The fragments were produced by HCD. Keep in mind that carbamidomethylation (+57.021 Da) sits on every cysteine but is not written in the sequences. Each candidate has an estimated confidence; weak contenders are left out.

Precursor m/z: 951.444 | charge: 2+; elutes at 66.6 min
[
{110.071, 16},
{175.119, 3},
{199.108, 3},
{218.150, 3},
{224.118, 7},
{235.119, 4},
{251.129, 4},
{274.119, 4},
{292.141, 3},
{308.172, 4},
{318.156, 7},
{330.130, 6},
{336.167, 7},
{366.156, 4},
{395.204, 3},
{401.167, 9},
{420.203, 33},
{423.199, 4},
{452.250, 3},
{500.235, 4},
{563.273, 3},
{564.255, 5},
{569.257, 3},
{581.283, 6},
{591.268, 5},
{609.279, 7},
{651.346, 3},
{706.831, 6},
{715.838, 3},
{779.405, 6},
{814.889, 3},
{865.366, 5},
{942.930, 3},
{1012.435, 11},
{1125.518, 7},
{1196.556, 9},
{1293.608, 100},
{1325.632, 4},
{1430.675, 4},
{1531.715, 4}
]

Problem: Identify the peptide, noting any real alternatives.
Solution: WSPTHPALFACVDGMGR
Certainty: firm

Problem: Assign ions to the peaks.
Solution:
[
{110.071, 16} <Imm-H>,
{175.119, 3} <y1>,
{199.108, 3} <PT internal>,
{218.150, 3} <none>,
{224.118, 7} <none>,
{235.119, 4} <HP internal>,
{251.129, 4} <none>,
{274.119, 4} <b2>,
{292.141, 3} <none>,
{308.172, 4} <none>,
{318.156, 7} <PTH-H2O internal>,
{330.130, 6} <none>,
{336.167, 7} <PTH internal>,
{366.156, 4} <none>,
{395.204, 3} <none>,
{401.167, 9} <none>,
{420.203, 33} <y4>,
{423.199, 4} <SPTH internal>,
{452.250, 3} <none>,
{500.235, 4} <none>,
{563.273, 3} <none>,
{564.255, 5} <none>,
{569.257, 3} <none>,
{581.283, 6} <a5>,
{591.268, 5} <b5-H2O>,
{609.279, 7} <b5>,
{651.346, 3} <none>,
{706.831, 6} <y13-H2O++>,
{715.838, 3} <y13++>,
{779.405, 6} <none>,
{814.889, 3} <y15++>,
{865.366, 5} <y8>,
{942.930, 3} <precursor-NH3++>,
{1012.435, 11} <y9>,
{1125.518, 7} <y10>,
{1196.556, 9} <y11>,
{1293.608, 100} <y12>,
{1325.632, 4} <none>,
{1430.675, 4} <y13>,
{1531.715, 4} <y14>
]

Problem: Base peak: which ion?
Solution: At m/z 1293.608 the ion is y12, which denotes the last 12 residues (PALFACVDGMGR), charge 1+.

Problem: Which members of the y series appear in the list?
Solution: y1, y4, y8, y9, y10, y11, y12, y13, y14 and y15.

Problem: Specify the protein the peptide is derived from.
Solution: Cytoplasmic dynein 1 intermediate chain 2 (DYNC1I2, Q13409), residues 532 to 548.